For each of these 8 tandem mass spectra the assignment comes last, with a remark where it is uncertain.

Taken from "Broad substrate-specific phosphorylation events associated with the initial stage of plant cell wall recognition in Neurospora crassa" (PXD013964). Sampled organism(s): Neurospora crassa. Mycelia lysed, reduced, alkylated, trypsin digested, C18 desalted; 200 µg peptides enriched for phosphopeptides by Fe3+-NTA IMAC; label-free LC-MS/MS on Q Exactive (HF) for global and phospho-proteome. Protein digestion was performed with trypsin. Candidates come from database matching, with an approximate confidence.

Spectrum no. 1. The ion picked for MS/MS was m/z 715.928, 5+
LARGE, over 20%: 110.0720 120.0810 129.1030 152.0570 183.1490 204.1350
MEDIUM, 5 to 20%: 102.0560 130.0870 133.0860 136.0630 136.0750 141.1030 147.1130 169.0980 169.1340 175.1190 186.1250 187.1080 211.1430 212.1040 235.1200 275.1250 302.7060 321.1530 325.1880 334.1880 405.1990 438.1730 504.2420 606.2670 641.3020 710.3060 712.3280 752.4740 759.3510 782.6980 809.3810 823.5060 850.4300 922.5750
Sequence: VPHHTDYKGEPLNTNGVNGEHLSTS(+79.97)PAHGGADGK selected as M+2 (long shot, 25%) / VPHHTDYKGEPLNTNGVNGEHLS(+79.97)TSPAHGGADGK selected as M+2 (long shot, 10%) / VPHHTDYKGEPLNT(+79.97)N(+0.98)GVNGEHLSTSPAHGGADGK selected as M+1 (long shot, 5%)
Peak identities (first sequence): Imm-E at 102.06, Imm-H at 110.07, y(1)-H2O at 129.10, y(1)-NH3 at 130.09, Imm-Y at 136.08, y(1) at 147.11, a(2) at 169.13, y(2)-H2O at 186.13, y(2)-NH3 at 187.11, y(2) at 204.14, y(7)++ at 321.15, PLN internal at 325.19, b(3) at 334.19, y(9)++ at 405.20, NGEH internal at 438.17, y(6) at 504.24, y(7) at 641.30

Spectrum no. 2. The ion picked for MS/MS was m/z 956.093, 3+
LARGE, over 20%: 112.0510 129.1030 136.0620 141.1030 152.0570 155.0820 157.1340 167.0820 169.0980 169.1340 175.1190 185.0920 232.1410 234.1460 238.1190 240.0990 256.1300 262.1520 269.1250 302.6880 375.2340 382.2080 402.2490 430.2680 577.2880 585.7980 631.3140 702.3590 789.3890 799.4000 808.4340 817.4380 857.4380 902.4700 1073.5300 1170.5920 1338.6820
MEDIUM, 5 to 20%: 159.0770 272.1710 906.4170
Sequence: PSATT(+79.97)ASTNGAN(+0.98)GASASPAPGNLSANDNIR selected as M+1 (toss-up, 45%) / PSATT(+79.97)ASTN(+0.98)GANGASASPAPGNLSANDNIR selected as M+1 (long shot, 35%)
Peak identities (first sequence): PA-CO internal at 141.10, PG internal at 155.08, SA internal at 159.08, b(2)-H2O at 167.08, PA internal at 169.10, y(1) at 175.12, b(2) at 185.09, b(3)-H2O at 238.12, b(3) at 256.13, PGN internal at 269.13, PGNL internal at 382.21, y(3) at 402.25, y(11)-NH3++ at 577.29, y(11)++ at 585.80, y(5) at 631.31, y(6) at 702.36, y(7) at 789.39, y(8) at 902.47, y(10) at 1073.53, y(11) at 1170.59, y(13) at 1338.68

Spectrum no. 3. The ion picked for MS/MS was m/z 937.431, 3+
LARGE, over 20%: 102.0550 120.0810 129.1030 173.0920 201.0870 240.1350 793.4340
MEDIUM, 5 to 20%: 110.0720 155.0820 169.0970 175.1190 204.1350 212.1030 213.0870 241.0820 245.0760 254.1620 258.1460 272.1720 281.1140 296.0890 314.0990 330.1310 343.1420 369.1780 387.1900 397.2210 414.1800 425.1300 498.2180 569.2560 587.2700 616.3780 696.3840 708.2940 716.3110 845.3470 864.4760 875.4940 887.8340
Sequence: no confident match

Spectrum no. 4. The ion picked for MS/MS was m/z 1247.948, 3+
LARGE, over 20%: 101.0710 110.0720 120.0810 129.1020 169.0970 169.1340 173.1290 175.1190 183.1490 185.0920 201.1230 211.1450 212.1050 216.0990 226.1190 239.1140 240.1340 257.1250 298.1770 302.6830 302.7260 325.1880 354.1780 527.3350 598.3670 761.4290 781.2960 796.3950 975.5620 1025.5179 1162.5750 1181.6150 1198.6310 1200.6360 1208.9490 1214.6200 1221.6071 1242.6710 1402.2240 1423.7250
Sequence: LSQQTTHTQQQIQAQGQSYSRPTS(+79.97)TLYAPIAAR selected as M+2 (toss-up, 55%) / LSQQTTHTQQQIQAQGQSYSRPT(+79.97)STLYAPIAAR selected as M+2 (long shot, 15%) / LSQQTTHTQQQIQAQGQSYS(+79.97)RPTSTLYAPIAAR selected as M+2 (long shot, 5%) / LSQQTTHTQQQIQAQGQS(+79.97)YSRPTSTLYAPIAAR selected as M+2 (long shot, 5%)
These differ only in where the modification sits.
Species: Neurospora crassa
Peak identities (first sequence): Imm-Q at 101.07, Imm-H at 110.07, a(2) at 173.13, y(1) at 175.12, b(2) at 201.12, AQG internal at 257.13, y(5) at 527.34, y(6) at 598.37, y(7) at 761.43, b(7) at 796.40, y(9) at 975.56, parent-H3PO4+++ at 1214.62, y(26)-H3PO4++ at 1423.73

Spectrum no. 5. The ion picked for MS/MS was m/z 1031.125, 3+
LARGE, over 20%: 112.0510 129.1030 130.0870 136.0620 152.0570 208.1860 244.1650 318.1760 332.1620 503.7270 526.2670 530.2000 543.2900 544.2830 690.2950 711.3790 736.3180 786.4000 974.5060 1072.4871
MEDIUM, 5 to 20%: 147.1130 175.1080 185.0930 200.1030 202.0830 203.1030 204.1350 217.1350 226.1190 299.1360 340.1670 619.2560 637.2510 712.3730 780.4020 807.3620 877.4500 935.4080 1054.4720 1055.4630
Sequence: RNS(+79.97)AQVAQAVSNASAAQTNSST(+79.97)PTQDTPK selected as M+1 (long shot, 35%) / RNS(+79.97)AQVAQAVSNASAAQTNS(+79.97)STPTQDTPK selected as M+1 (long shot, 15%) / RNS(+79.97)AQVAQAVSNASAAQTNSS(+79.97)TPTQDTPK selected as M+1 (long shot, 15%) / RNS(+79.97)AQVAQAVS(+79.97)NASAAQTNSSTPTQDTPK selected as M+1 (long shot, 10%)
These differ only in where the modification sits.
Peak identities (first sequence): y(1)-H2O at 129.10, y(1)-NH3 at 130.09, y(1) at 147.11, y(2) at 244.17, b(3)-H3PO4 at 340.17, b(9)++ at 503.73, y(11)-H2O++ at 619.26, b(5) at 637.25, b(6) at 736.32, y(7) at 786.40, b(7) at 807.36, b(8) at 935.41

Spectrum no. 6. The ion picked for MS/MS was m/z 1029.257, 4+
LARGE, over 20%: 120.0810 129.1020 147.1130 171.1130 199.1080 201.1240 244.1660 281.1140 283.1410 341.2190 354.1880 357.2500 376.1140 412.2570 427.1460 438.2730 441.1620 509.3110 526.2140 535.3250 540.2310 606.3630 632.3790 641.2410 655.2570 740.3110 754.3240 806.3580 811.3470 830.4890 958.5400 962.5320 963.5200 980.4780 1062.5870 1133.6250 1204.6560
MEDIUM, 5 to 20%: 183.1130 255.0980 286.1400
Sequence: RNT(+79.97)PSVAPLTS(+79.97)PFPGQPGIASPPPAGPFQQGAPTPPPPPK selected as M+1 (toss-up, 55%) / RNT(+79.97)PSVAPLTSPFPGQPGIAS(+79.97)PPPAGPFQQGAPTPPPPPK selected as M+1 (long shot, 15%) / RNT(+79.97)PSVAPLT(+79.97)SPFPGQPGIASPPPAGPFQQGAPTPPPPPK selected as M+1 (long shot, 10%)
These differ only in where the modification sits.
Peak identities (first sequence): Imm-F at 120.08, y(1)-H2O at 129.10, y(1) at 147.11, y(3)++ at 171.11, y(2) at 244.17, PGQ internal at 283.14, y(3) at 341.22, b(3)-H3PO4 at 354.19, y(4) at 438.27, y(5) at 535.33, y(6) at 632.38, b(7) at 806.36, y(10) at 958.54

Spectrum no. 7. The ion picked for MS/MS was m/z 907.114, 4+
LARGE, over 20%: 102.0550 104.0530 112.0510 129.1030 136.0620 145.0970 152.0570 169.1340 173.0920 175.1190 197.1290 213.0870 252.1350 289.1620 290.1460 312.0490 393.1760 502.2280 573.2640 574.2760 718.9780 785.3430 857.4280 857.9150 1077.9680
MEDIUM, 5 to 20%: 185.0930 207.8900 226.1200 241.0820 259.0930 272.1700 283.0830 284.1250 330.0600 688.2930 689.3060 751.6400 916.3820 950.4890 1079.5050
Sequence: unknown

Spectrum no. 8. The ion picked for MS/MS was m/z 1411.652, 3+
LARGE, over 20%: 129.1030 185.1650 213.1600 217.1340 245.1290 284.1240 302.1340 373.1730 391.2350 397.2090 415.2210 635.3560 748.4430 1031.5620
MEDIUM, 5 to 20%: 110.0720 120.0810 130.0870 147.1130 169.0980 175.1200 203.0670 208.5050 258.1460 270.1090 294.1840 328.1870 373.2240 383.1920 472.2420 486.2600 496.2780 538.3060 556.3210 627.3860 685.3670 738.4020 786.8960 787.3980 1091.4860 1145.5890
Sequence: IVDSVAPGDS(+79.97)ASHAGIES(+79.97)PSHSQLGGIQEVNPADIPFPFK selected as M+2 (long shot, 15%) / IVDSVAPGDSASHAGIES(+79.97)PSHS(+79.97)QLGGIQEVNPADIPFPFK selected as M+2 (long shot, 15%) / IVDSVAPGDSAS(+79.97)HAGIES(+79.97)PSHSQLGGIQEVNPADIPFPFK selected as M+2 (long shot, 15%) / IVDSVAPGDSASHAGIES(+79.97)PS(+79.97)HSQLGGIQEVNPADIPFPFK selected as M+2 (long shot, 15%)
These differ only in where the modification sits.
Peak identities (first sequence): Imm-H at 110.07, Imm-F at 120.08, y(1)-H2O at 129.10, y(1)-NH3 at 130.09, y(1) at 147.11, AP internal at 169.10, a(2) at 185.17, DS internal at 203.07, b(2) at 213.16, PF-CO internal at 217.13, PF internal at 245.13, SVA internal at 258.15, PGD internal at 270.11, PAD internal at 284.12, y(2) at 294.18, VDS internal at 302.13, b(3) at 328.19, DSVA internal at 373.17, y(3)-H2O at 373.22, y(3) at 391.24, b(4)-H2O at 397.21, b(4) at 415.22, b(5)-H2O at 496.28, y(4) at 538.31, y(5) at 635.36, y(6) at 748.44, y(9) at 1031.56, y(10) at 1145.59